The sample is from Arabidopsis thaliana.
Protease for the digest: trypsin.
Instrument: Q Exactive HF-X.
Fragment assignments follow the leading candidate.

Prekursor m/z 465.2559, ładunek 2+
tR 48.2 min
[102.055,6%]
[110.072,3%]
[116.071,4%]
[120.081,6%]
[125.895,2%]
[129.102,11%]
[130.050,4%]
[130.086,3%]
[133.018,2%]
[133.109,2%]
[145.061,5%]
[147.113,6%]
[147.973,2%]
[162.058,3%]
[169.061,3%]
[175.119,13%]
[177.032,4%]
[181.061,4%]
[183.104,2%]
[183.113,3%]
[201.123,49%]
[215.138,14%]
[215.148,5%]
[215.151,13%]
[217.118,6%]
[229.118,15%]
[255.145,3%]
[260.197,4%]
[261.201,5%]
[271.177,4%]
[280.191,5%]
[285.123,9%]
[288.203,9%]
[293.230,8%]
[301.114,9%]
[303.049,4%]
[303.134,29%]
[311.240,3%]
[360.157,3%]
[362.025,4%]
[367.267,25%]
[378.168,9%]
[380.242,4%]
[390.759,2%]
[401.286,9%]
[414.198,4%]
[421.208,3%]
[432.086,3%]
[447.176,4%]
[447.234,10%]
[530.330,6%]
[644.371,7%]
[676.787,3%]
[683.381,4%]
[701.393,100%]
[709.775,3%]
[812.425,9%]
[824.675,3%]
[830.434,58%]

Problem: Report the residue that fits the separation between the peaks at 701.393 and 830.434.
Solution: The observed gap, 129.041, agrees with the residue mass of glutamate (E), 129.043.

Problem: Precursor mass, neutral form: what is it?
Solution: Neutral mass = 2 × (m/z − 1.00728) = 928.497 Da.

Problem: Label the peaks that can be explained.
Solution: {"y1 +R": 175.119, "y2 +I": 288.203, "y3 +I": 401.286, "y4 +E": 530.330, "y5 +N": 644.371, "y6 +G": 701.393, "y7 +E": 830.434, "b2 +VE": 229.118, "y2-NH3": 271.177, "y6-H2O": 683.381, "y7-H2O": 812.425, "a2": 201.123, "EGN internal": 301.114, "GNEI internal": 414.198, "imm(E)": 102.055}

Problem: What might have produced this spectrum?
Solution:
* VEGNEIIR (99%)

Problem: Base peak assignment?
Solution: It is y6 at m/z 701.393: the last 6 residues (GNEIIR), charge 1+.

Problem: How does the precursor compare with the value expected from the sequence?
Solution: m/z (calc) = 465.2562; error = -0.6 ppm.

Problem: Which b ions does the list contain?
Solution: b2.

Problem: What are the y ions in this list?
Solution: y1, y2, y3, y4, y5, y6 and y7.